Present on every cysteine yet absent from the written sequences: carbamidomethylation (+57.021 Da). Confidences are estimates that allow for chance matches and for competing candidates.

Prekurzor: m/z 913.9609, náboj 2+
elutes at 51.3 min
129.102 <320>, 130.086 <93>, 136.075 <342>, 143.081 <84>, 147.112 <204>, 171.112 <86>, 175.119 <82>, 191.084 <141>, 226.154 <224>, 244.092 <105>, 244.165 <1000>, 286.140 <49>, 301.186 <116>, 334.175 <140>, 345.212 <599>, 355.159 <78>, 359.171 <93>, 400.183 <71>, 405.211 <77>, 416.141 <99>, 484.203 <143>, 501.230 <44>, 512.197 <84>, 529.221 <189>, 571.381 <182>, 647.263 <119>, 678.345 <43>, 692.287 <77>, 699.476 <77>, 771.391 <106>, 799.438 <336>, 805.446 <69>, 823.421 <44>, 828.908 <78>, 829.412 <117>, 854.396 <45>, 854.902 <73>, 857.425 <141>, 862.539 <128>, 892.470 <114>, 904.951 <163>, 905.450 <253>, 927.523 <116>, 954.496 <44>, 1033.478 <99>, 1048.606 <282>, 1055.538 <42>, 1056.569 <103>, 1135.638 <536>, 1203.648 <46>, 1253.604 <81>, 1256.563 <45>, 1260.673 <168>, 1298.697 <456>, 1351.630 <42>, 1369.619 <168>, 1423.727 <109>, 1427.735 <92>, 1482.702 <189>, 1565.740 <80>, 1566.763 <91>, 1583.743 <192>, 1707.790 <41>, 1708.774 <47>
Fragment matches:
244.165,y2
345.212,y3
1135.638,y10
1298.697,y11
136.075,imm. Y
129.102,y1-H2O
1048.606,y9
905.450,prec-NH3++
226.154,y2-H2O
147.112,y1
1583.743,b14
1482.702,b13
529.221,b5
571.381,y5
1369.619,b12
904.951,prec-H2O++
857.425,y15++
862.539,y7
829.412,y14++ M+1
771.391,y13++
244.092,internal NE
416.141,internal GDNE
130.086,y1-NH3
1427.735,y12
171.112,b2
512.197,b5-NH3
1565.740,b14-H2O
828.908,y14++
699.476,y6
692.287,b6
400.183,b4
286.140,b3
501.230,a5
1351.630,b12-H2O
Leading candidate: LGDNEYSGEYKLITPK - 99%
Modified residues: none
Calculated monoisotopic mass: 1825.9098 Da
Explained intensity: 71%
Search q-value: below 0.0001
Protein match: Apolipophorins (100120378, A0A7M7G5E8)
Protein's organism: Nasonia vitripennis
Measured neutral mass: 1825.907 Da
Residues the ladder does not order: G8-E9
Likely interfering peptide: GIYAYGFEKPSAIQQR, 2+, precursor 914.47. Ions: y1 175.119, b3 334.175, b4 405.211, y7 799.438, y10 1203.648, y11 1260.673, y12 1423.727

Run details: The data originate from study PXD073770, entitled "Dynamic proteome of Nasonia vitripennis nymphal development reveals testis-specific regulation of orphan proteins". The sample was sourced from Nasonia vitripennis. The protein sample was treated with trypsin for digestion. The instrument used was Q Exactive HF.